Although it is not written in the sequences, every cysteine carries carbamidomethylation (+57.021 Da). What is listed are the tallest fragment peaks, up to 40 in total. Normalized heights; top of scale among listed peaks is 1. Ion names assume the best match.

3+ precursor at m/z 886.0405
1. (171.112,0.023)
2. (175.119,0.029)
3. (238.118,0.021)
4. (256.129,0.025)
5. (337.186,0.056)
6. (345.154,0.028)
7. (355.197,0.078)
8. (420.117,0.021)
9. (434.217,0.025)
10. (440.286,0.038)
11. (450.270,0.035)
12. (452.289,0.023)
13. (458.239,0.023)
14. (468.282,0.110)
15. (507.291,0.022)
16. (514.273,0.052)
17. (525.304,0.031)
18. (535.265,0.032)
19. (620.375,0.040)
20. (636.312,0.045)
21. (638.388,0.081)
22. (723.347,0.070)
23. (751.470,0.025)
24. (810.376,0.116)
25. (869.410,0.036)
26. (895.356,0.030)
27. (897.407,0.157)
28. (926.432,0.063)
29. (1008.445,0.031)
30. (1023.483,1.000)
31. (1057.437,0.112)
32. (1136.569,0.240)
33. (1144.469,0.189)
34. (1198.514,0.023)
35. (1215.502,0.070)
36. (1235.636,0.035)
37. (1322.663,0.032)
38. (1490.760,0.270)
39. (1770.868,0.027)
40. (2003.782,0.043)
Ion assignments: y1 at 175.119 | y3 at 434.217 | y4 at 535.265 | y5 at 636.312 | y6 at 723.347 | y7 at 810.376 | y8 at 897.407 | y9 at 1057.437 | y10 at 1144.469 | y11 at 1215.502 | b9 at 895.356 | b10 at 1008.445 | b11 at 1198.514 | b4-H2O at 345.154 | b5-H2O at 458.239 | b19-NH3 at 2003.782 | CSGD internal at 420.117
Peptide: FGGTICSGDIW(kyn)DQASCSSSTTCVR, 0.90
Mods: oxidation to kynurenine on W11 | Elemental formula: C106H166N32O42S3 | Precursor error: -0.1 ppm | Bonds covered: 13 of 23 | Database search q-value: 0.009 | Protein: Complement component C8 alpha chain (C8A, P07357) | Organism: Homo sapiens | Measured neutral mass: 2655.100 Da | Order taken from the database: F1-D9, D12-Q13, C22-V23

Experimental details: Source organism: Homo sapiens. The digestion used trypsin.